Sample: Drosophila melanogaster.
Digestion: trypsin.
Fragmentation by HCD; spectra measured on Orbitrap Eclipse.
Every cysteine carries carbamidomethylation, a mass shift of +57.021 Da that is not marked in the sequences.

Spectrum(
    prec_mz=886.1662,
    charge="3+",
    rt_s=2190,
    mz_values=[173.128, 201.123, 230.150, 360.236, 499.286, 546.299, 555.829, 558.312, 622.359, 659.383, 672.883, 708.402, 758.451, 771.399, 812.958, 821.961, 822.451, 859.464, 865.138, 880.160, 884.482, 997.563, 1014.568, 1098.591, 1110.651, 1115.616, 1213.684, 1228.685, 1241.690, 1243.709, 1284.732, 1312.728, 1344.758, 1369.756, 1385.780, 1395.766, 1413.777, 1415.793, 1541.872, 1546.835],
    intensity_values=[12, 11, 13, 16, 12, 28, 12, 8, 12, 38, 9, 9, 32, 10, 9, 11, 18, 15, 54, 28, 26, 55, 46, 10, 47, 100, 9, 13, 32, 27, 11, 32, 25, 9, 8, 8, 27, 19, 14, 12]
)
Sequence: VTPSRTEIIIMATKTQQVLGEKGR (secure, 99%)
Modified residues: none | Elemental formula: C114H202N34O36S | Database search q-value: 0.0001 | Order not shown by the fragments: V1-T2, P3-E7, G20-E21, K22-R24
Annotated peaks:
* 173.128 = a2
* 201.123 = b2
* 230.150 = TK internal
* 360.236 = y3
* 499.286 = b9^2
* 546.299 = y5
* 555.829 = b10^2
* 558.312 = y10^2
* 622.359 = y11^2
* 659.383 = y6
* 672.883 = y12^2
* 708.402 = y13^2
* 758.451 = y7
* 771.399 = b7
* 812.958 = b15-H2O^2
* 821.961 = b15^2
* 880.160 = precursor-H2O^3
* 884.482 = b8
* 997.563 = b9
* 1014.568 = y9
* 1098.591 = y10-NH3
* 1110.651 = b10
* 1115.616 = y10
* 1228.685 = y22^2
* 1241.690 = b11
* 1243.709 = y11
* 1284.732 = a12
* 1312.728 = b12
* 1344.758 = y12
* 1385.780 = a13
* 1395.766 = b13-H2O
* 1413.777 = b13
* 1415.793 = y13
* 1541.872 = b14
* 1546.835 = y14